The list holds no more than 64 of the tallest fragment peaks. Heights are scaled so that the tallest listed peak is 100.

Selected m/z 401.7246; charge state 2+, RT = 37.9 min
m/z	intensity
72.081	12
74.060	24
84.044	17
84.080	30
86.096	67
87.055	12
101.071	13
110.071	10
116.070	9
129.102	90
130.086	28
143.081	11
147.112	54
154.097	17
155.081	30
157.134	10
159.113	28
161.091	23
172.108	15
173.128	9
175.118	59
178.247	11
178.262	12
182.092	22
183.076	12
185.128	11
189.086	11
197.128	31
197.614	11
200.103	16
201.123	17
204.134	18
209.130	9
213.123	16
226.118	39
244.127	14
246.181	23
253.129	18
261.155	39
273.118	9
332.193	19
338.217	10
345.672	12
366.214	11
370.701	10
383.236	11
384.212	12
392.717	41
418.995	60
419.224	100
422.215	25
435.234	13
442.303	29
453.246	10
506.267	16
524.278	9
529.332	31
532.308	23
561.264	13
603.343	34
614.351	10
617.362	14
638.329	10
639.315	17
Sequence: QAALSANK (prob. 99%)
Modifications: none; Chemical formula: C33H59N11O12; Calculated mass: 801.4345 Da; Precursor error: +0.2 ppm; Explained intensity: 51%; Precursor neutral mass: 801.435 Da; Order not shown by the fragments: Q1-A2
Labelled peaks: 84.04 -> immonium Q-NH3, 84.08 -> immonium K-NH3, 86.10 -> immonium L/I, 87.06 -> immonium N, 101.07 -> a1, 129.10 -> y1-H2O, 130.09 -> y1-NH3, 147.11 -> y1, 172.11 -> a2, 182.09 -> b2-H2O, 183.08 -> b2-NH3, 200.10 -> b2, 244.13 -> y2-NH3, 253.13 -> b3-H2O, 261.16 -> y2, 273.12 -> int SAN, 332.19 -> y3, 366.21 -> b4-H2O, 392.72 -> parent-H2O²⁺, 419.22 -> y4, 453.25 -> b5-H2O, 524.28 -> b6-H2O, 532.31 -> y5, 603.34 -> y6, 638.33 -> b7-H2O, 639.32 -> b7-NH3

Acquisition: Experimental condition: organism: Saccharomyces cerevisiae. Digestion was done with trypsin. Peptide fragmentation: HCD.